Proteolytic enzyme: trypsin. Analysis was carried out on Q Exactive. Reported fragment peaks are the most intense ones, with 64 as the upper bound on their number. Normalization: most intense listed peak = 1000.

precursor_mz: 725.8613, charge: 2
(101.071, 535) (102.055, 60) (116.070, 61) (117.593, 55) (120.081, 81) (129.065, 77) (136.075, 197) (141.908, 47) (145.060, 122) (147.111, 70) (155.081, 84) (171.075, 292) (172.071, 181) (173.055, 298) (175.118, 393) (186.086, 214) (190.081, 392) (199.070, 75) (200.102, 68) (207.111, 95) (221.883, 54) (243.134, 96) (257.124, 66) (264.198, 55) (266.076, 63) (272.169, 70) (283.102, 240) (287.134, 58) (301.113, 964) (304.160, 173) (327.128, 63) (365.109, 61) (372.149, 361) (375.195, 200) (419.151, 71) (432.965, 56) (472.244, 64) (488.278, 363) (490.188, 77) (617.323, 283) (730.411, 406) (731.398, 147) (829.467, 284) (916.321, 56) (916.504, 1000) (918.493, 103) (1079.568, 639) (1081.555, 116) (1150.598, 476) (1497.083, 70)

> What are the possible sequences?
DGQAYSVLELAER
Conf.: confident

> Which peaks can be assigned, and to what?
101.071 imm. Q, 102.055 imm. E, 136.075 imm. Y, 145.060 a2, 173.055 b2, 175.118 y1, 186.086 int(GQ), 200.102 int(QA), 243.134 int(LE), 257.124 int(GQA), 283.102 b3-H2O, 287.134 y2-NH3, 301.113 b3, 304.160 y2, 372.149 b4, 375.195 y3, 488.278 y4, 617.323 y5, 730.411 y6, 829.467 y7, 916.504 y8, 1079.568 y9, 1150.598 y10